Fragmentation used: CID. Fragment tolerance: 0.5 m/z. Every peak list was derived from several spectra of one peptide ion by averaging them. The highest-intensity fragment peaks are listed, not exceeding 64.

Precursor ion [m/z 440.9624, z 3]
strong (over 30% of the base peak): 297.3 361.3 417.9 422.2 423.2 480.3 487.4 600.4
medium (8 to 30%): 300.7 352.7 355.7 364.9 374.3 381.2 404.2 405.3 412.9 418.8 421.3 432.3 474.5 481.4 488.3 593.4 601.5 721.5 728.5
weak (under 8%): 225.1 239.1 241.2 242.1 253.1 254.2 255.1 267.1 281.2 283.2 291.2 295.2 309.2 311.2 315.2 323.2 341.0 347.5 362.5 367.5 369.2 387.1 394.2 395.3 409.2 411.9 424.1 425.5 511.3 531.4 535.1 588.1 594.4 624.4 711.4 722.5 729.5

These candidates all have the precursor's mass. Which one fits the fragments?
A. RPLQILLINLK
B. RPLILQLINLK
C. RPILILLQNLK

Choice B (RPLILQLINLK).

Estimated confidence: near certain
Explained peaks: y3 (374.3); y4 (487.4); y5 (600.4); y5++ (300.7); y6 (728.5); y6++ (364.9); y7++ (421.3); b4 (480.3); b5 (593.4); b5++ (297.3); b6 (721.5); b6++ (361.3); b7++ (417.9); b8++ (474.5); b9++ (531.4); b4 M+1 (481.4); y4 M+1 (488.3); b5 M+1 (594.4); y5 M+1 (601.5); b6 M+1 (722.5); y6 M+1 (729.5)